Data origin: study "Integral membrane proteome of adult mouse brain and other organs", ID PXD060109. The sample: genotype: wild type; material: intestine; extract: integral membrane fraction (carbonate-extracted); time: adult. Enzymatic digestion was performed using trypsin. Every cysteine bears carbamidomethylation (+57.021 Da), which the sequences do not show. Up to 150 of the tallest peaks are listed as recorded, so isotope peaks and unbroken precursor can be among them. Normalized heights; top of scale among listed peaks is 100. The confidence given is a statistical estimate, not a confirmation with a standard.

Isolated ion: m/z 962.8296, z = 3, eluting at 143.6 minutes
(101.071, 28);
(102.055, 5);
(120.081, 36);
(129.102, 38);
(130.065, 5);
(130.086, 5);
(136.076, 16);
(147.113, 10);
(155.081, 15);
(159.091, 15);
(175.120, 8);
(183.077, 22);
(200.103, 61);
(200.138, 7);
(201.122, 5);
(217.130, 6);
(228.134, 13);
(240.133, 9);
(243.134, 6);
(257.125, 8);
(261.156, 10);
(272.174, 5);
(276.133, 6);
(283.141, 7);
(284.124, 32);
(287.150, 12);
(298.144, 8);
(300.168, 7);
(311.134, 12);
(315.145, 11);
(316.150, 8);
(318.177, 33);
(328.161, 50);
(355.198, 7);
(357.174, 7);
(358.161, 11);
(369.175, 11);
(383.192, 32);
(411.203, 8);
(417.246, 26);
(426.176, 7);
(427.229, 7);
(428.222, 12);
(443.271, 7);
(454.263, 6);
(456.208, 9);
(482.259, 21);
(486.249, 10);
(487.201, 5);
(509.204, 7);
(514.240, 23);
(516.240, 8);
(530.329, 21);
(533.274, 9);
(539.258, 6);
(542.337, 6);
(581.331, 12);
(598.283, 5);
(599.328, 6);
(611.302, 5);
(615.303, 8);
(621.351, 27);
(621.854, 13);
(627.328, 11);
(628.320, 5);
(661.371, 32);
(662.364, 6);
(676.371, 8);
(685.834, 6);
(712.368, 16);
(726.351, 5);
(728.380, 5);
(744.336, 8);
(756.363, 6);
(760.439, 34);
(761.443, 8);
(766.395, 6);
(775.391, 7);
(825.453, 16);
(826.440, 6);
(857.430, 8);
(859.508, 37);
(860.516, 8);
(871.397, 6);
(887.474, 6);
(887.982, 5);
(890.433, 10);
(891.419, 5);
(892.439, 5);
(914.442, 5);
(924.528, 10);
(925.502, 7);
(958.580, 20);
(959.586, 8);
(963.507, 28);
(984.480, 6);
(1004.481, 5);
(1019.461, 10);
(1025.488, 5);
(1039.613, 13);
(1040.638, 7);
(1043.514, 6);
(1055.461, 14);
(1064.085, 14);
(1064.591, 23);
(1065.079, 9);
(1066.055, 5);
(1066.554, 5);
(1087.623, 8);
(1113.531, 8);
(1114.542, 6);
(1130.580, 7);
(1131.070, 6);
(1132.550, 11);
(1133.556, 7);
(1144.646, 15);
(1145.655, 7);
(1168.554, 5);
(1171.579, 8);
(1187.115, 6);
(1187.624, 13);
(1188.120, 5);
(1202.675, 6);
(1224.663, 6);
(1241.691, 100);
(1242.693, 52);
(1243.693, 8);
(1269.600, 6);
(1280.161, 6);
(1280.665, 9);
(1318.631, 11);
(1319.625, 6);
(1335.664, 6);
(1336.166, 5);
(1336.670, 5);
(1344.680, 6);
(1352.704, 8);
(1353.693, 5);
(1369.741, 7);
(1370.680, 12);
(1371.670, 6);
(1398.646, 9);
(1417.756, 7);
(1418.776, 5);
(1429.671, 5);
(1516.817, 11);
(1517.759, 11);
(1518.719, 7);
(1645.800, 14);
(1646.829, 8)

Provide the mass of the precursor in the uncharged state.
A neutral mass of 2885.467 Da follows from (m/z − 1.00728) × 3.

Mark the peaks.
147.113 y1, 261.156 y2, 318.177 y3, 417.246 y4, 530.329 y5, 661.371 y6, 760.439 y7, 859.508 y8, 958.580 y9, 1087.623 y10, 1144.646 y11, 1241.691 y12, 621.351 y12++, 1369.741 y13, 1516.817 y14, 887.474 y16++, 1066.055 y19++, 1130.580 y20++, 1187.115 y21++, 1280.161 y22++, 200.103 b2, 328.161 b3, 514.240 b4, 627.328 b5, 756.363 b6, 871.397 b7, 984.480 b8, 1113.531 b9, 685.834 b11++, 1645.800 b13, 129.102 y1-H2O, 130.086 y1-NH3, 1224.663 y12-NH3, 676.371 y13-H2O++, 1335.664 y23-NH3++, 183.077 b2-NH3, 311.134 b3-NH3, 891.419 b15-H2O++, 300.168 a3, 486.249 a4, 599.328 a5, 155.081 internal PG, 243.134 internal LE, 257.125 internal QQ, 276.133 internal FQ, 283.141 internal QPG, 284.124 internal PGE, 287.150 internal QW-CO, 315.145 internal QW, 358.161 internal LED, 383.192 internal PGEV, 443.271 internal VVML, 482.259 internal PGEVV, 487.201 internal EDLE, 533.274 internal KEFQ, 581.331 internal PGEVVV, 101.071 imm(Q), 102.055 imm(E), 120.081 imm(F), 159.091 imm(W), 621.854 y12++ iso1, 761.443 y7 iso1, 860.516 y8 iso1, 887.982 y16++ iso1, 959.586 y9 iso1, 1066.554 y19++ iso1, 1114.542 b9 iso1, 1145.655 y11 iso1, 1187.624 y21++ iso1, 1188.120 y21++ iso2, 1242.693 y12 iso1, 1243.693 y12 iso2, 1280.665 y22++ iso1, 1336.166 y23-NH3++ iso1, 1336.670 y23-NH3++ iso2

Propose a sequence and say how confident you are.
AQQWLEDLEKEFQPGEVVVMLVGNK 99%
Probable co-eluting peptide: VAGAGAVGLGGDYDGVTM[+15.9949]LPVGLEDVSKYPDLIAELLR, charge 4, m/z 962.50; its peaks: 175.120 y1, 228.134 b3, 427.229 b6, 1039.613 y9, 1202.675 y10